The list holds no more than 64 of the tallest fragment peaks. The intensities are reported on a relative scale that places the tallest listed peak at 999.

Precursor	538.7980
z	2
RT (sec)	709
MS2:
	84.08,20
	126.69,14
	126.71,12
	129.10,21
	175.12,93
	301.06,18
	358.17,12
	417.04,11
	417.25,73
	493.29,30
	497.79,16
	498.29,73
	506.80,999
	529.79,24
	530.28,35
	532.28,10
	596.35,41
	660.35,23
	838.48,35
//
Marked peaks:
m/z 84.08: Imm-K-NH3
m/z 175.12: y1
m/z 417.25: y3
m/z 506.80: parent-CH4SO 2+
m/z 529.79: parent-H2O 2+
m/z 530.28: parent-NH3 2+
m/z 532.28: y4
m/z 596.35: b5-CH4SO
m/z 660.35: b5
m/z 838.48: b7-CH4SO
Candidate peptides: {"KLRM(ox)DLER": 0.45, "KIRM(ox)DLER": 0.45}

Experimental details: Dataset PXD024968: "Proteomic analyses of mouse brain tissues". Organism: Mus musculus. Protein cleavage by trypsin. MS/MS on Q Exactive HF, fragmentation by HCD.